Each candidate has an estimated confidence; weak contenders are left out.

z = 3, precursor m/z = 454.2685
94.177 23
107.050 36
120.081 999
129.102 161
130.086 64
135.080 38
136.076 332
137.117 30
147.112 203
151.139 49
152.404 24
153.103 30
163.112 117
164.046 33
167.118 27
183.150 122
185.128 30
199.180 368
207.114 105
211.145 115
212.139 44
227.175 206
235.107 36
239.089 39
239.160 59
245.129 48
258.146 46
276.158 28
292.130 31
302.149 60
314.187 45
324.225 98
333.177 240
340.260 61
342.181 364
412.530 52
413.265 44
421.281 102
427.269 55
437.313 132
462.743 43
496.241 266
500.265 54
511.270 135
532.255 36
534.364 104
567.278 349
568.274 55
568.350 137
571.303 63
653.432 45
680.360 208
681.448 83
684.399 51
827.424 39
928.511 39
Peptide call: IIIPPFLAYGEK
Estimated probability: 99%
Error: +2.5 ppm
Bonds covered: 10 of 11
Protein's organism: Homo sapiens
Stretches of unproven order: none
Marked peaks:
120.081,immonium F
129.102,y1-H2O+
130.086,y1-NH3+
136.076,immonium Y
147.112,y1+
183.150,IP-CO internal
185.128,LA internal
199.180,a2+
207.114,AY-CO internal
211.145,IP internal
227.175,b2+
235.107,AY internal
245.129,PF internal
258.146,y2-H2O+
276.158,y2+
292.130,AYG internal
324.225,IIP internal
333.177,y3+
340.260,b3+
342.181,PPF internal
421.281,IIPP internal
437.313,b4+
462.743,y8++
496.241,y4+
511.270,y9++
534.364,b5+
567.278,y5+
680.360,y6+
827.424,y7+

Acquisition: The sample material stems from Homo sapiens. Conditions of this sample: material: cultured cells; fraction: HILIC fraction 5. Protein digestion was performed with trypsin. Fragmentation by HCD.